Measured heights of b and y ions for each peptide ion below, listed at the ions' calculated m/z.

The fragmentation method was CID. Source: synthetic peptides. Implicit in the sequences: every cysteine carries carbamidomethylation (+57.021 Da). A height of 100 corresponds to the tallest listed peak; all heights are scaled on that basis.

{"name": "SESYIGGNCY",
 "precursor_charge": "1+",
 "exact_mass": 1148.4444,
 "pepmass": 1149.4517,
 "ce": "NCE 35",
 "moz": [342.112, 456.155, 467.177, 513.176, 570.198, 580.261, 637.283, 683.282, 694.304, 808.347, 846.345, 933.377, 968.378, 1062.420],
 "height": [13.57, 8.64, 3.77, 9.12, 100.00, 11.15, 6.15, 94.87, 7.49, 26.07, 40.67, 83.40, 76.76, 0.71],
 "annotation": ["y2", "y3", "b4", "y4", "y5", "b5", "b6", "y6", "b7", "b8", "y7", "y8", "b9", "y9"]}

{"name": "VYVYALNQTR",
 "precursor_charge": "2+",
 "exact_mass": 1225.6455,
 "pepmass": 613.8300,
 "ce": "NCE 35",
 "moz": [175.119, 263.139, 276.167, 316.180, 362.207, 404.225, 433.230, 482.764, 518.268, 525.271, 564.296, 596.308, 631.352, 702.389, 709.392, 823.435, 865.453, 951.493, 964.521, 1052.541, 1127.584],
 "height": [1.43, 45.07, 20.47, 0.14, 31.98, 14.70, 5.87, 32.81, 65.33, 15.86, 6.13, 40.11, 54.39, 54.98, 47.46, 8.80, 100.00, 18.64, 67.14, 10.84, 1.55],
 "annotation": ["y1", "b2", "y2", "y5^2", "b3", "y3", "y7^2", "y8^2", "y4", "b4", "y9^2", "b5", "y5", "y6", "b6", "b7", "y7", "b8", "y8", "b9", "y9"]}

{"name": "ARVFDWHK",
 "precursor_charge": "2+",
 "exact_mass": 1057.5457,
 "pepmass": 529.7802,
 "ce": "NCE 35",
 "moz": [228.146, 284.172, 293.143, 295.158, 327.214, 416.211, 456.727, 470.251, 474.282, 494.262, 585.278, 589.309, 732.346, 775.389, 831.415, 912.448],
 "height": [1.12, 2.00, 0.03, 0.22, 0.39, 0.09, 18.64, 55.52, 1.32, 0.76, 0.79, 100.00, 0.55, 12.08, 1.87, 20.72],
 "annotation": ["b2", "y2", "y4^2", "b5^2", "b3", "y6^2", "b7^2", "y3", "b4", "y7^2", "y4", "b5", "y5", "b6", "y6", "b7"]}